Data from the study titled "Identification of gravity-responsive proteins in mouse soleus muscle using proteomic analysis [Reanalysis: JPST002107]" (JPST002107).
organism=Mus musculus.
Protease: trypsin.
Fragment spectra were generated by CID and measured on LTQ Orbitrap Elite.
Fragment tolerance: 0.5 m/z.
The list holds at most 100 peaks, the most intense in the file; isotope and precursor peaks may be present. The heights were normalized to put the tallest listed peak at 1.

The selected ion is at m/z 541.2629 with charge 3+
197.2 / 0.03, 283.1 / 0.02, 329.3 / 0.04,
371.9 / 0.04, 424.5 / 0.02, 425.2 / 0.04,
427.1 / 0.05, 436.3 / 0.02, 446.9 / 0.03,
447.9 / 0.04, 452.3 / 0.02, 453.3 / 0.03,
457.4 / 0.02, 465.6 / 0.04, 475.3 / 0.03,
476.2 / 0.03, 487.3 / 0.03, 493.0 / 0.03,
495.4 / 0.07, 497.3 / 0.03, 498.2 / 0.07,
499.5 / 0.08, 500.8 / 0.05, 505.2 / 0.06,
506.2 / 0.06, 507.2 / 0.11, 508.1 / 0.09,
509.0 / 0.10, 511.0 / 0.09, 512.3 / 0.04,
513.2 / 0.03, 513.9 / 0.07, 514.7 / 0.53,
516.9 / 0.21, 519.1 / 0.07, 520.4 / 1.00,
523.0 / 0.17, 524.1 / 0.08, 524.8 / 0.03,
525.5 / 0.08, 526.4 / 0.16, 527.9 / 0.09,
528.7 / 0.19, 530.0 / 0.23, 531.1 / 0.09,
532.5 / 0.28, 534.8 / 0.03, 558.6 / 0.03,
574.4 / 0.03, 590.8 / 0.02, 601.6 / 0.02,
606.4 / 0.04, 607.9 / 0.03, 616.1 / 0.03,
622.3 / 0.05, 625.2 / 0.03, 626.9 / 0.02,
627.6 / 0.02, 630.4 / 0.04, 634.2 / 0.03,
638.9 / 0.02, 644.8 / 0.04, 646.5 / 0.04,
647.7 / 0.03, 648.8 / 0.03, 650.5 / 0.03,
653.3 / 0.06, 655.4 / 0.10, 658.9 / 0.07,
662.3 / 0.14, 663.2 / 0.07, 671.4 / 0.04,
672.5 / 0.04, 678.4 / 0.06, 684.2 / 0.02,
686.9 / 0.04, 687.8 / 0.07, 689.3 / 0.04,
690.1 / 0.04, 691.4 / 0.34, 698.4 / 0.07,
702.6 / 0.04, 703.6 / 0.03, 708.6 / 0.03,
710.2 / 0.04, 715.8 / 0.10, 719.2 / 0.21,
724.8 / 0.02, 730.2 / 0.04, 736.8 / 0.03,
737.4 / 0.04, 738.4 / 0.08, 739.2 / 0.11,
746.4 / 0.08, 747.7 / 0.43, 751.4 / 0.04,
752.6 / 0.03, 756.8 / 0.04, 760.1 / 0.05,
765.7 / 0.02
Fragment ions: y4 at 475.3; y5 +M[Oxidation] at 622.3; y6 +E at 751.4; y10^2 at 655.4; y12^2 +LA at 747.7
Best hit: KLAEK[Carbamidomethyl]DEEM[Oxidation]EQAK (prob. 20%) / K[Carbamidomethyl]LAEKDEEM[Oxidation]EQAK (prob. 10%)
Too few site-determining ions to place the modification firmly.